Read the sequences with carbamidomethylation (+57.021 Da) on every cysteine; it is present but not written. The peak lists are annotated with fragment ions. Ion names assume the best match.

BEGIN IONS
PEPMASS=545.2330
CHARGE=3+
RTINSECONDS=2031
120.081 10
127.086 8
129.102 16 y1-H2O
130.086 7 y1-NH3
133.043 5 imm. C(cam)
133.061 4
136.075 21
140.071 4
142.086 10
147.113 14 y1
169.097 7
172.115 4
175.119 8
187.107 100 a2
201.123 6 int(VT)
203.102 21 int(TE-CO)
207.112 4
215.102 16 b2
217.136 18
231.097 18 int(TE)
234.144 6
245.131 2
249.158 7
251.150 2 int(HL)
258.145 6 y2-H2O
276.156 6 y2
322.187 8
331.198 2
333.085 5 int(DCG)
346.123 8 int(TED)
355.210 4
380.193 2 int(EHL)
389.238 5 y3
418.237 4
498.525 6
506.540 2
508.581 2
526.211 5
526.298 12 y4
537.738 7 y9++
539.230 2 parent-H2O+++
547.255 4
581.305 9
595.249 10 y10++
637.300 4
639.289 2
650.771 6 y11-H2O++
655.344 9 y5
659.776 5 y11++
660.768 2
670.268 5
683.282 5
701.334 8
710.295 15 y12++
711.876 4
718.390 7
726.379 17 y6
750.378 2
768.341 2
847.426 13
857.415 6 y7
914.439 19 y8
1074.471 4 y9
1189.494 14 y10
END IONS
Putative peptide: DVTEDCGMAEHLEK, 99%
Chemical formula: C65H104N18O27S2 | Calculated mass: 1632.6760 Da | Mass error: +0.7 ppm | Bond coverage: 12 of 13 | Protein match: Telomere-associated protein RIF1 (RIF1, Q5UIP0) | Neutral mass: 1632.677 Da | Order not fixed by the main ion series: D1-V2

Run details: The sample was sourced from Homo sapiens. Sample conditions: strain: K562; treatment: none (nuclear proteome); extract: nuclear extract, FASP digest; method: label-free, SAX fractionation; fraction: SAX pH 4. The data were collected using HCD fragmentation.